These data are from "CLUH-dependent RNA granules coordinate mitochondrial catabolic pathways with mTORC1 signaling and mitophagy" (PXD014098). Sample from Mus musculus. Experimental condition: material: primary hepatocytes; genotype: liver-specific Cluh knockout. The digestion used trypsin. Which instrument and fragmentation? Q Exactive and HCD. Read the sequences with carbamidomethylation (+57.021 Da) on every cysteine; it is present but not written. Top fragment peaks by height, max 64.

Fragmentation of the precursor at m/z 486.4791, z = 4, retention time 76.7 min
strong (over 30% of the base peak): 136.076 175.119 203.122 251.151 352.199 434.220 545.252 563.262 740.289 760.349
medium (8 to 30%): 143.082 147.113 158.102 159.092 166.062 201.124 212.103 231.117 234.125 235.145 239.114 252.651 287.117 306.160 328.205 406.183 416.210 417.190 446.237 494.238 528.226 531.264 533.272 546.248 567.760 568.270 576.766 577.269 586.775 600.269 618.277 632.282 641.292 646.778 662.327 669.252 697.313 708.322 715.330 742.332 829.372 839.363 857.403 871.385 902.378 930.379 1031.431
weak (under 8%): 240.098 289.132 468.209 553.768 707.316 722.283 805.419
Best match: IHTPTGTHFCEVEQMR (0.99)
Modified residues: only the fixed ones; Calculated mass: 1941.8826 Da; Error: +2.4 ppm; Explained intensity: 38%; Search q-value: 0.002; Measured neutral mass: 1941.887 Da; Cleavage: one end was not made by the enzyme
Identified fragments: y1 = 175.119, y2 = 306.160, y3 = 434.220, y4 = 563.262, y5 = 662.327, y9 2+ = 618.277, b2 = 251.151, b3 = 352.199, b10 2+ = 576.766, b11 2+ = 641.292, y2-NH3 = 289.132, y3-H2O = 416.210, y3-NH3 = 417.190, y4-H2O = 545.252, b10-H2O 2+ = 567.760, b11-H2O 2+ = 632.282, internal PTGTH = 494.238, b10 2+ M+1 = 577.269